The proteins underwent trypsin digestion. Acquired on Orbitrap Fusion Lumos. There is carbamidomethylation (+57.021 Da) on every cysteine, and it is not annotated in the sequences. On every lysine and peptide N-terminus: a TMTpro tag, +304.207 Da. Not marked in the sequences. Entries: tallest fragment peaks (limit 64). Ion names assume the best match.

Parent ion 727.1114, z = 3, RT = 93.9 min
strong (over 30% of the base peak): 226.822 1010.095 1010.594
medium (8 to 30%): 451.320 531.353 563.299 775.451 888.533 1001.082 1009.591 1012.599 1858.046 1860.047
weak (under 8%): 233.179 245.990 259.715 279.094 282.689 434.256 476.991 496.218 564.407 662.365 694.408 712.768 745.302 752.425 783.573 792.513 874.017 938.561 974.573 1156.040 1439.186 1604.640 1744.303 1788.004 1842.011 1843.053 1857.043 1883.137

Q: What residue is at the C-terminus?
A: That is lysine (K).

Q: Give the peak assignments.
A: y1 +K = 451.320; y2 +L = 564.407; y4 +DL = 792.513; y6++ +IR = 531.353; b1 +E = 434.256; b2 +E = 563.299; b3 +V = 662.365; b4 +L = 775.451; b5 +L = 888.533; b9++ = 694.408

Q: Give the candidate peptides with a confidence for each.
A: EEVLLTEIRDLLK, probability 99%

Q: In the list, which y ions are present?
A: y1, y2, y4 and y6.